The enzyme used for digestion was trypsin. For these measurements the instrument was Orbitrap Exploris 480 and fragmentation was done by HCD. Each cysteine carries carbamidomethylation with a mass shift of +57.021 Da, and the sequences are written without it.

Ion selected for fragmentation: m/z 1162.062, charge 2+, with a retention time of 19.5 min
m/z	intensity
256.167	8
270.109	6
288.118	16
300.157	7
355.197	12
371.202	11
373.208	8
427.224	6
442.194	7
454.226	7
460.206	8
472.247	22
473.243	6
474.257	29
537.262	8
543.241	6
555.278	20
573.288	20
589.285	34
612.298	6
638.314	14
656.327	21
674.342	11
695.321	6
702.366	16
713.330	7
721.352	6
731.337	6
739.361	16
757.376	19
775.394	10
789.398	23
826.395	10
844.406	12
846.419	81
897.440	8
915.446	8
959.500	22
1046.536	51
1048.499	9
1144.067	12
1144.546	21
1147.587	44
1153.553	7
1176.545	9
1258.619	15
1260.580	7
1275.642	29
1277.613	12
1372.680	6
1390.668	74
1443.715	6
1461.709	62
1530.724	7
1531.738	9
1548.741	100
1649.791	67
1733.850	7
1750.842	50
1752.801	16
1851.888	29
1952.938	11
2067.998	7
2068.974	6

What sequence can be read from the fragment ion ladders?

Neutral precursor mass: 2322.109 Da, from m/z 1162.062 at charge 2+.

Start at 19.018 (water plus a proton) and follow the y series from the C-terminus:
y? 373.208: +354.190 = an unresolved gap
y? 474.257: +101.049 = T
y? 589.285: +115.028 = D
y? 702.366: +113.081 = L/I
y? 789.398: +87.032 = S
y? 846.419: +57.021 = G
y? 959.500: +113.081 = L/I
y? 1046.536: +87.036 = S
y? 1147.587: +101.051 = T
y? 1275.642: +128.055 = Q
y? 1390.668: +115.026 = D
y? 1461.709: +71.041 = A
y? 1548.741: +87.032 = S
y? 1649.791: +101.050 = T
y? 1750.842: +101.051 = T
y? 1851.888: +101.046 = T
y? 1952.938: +101.050 = T
Step from the final y ion to the whole peptide (MH+): 370.18 = an unresolved gap

b ladder from the N-terminus, baseline proton = 1.007:
b? 256.167: +255.160 = a mass that would fit R + V
b? 472.247: +216.080 = a mass that would fit D + T, or E + S
b? 573.288: +101.041 = T
b? 674.342: +101.054 = T
b? 775.394: +101.052 = T
b? 1048.499: +273.105 = a mass that would fit C(+57.02) + L/I, or S + W
b? 1176.545: +128.046 = Q

Joining the ladders at b 256.167 and y 1952.938: 115.02 = D

Reading, N- to C-terminus: <gap 255.160>DTTTTSADQTSLGSLDT<gap 354.190> (unresolved stretches are given as masses). I and L are not distinguished.

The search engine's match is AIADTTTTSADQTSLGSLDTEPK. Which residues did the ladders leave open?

255.160: AIA, 255.158 by calculation
354.190: EPK, 354.190 by calculation
The whole peptide comes to 2322.107 Da, against 2322.109 measured.

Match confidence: 0.99
Peaks accounted for: b3 (256.167) | internal ADT-H2O (270.109) | internal ADT (288.118) | internal IAD (300.157) | y3-H2O (355.197) | y3 (373.208) | b5-H2O (454.226) | b5 (472.247) | y4 (474.257) | b6-H2O (555.278) | b6 (573.288) | y5 (589.285) | b7-H2O (656.327) | b7 (674.342) | y6 (702.366) | b8-H2O (757.376) | b8 (775.394) | y7 (789.398) | b9-H2O (844.406) | y8 (846.419) | b10-H2O (915.446) | y9 (959.500) | y10 (1046.536) | b11 (1048.499) | y11 (1147.587) | parent-NH3++ (1153.553) | b12 (1176.545) | y12-NH3 (1258.619) | b13-NH3 (1260.580) | y12 (1275.642) | y13-H2O (1372.680) | y13 (1390.668) | y14-H2O (1443.715) | y14 (1461.709) | y15-H2O (1530.724) | y15-NH3 (1531.738) | y15 (1548.741) | y16 (1649.791) | y17 (1750.842) | y18 (1851.888) | y19 (1952.938)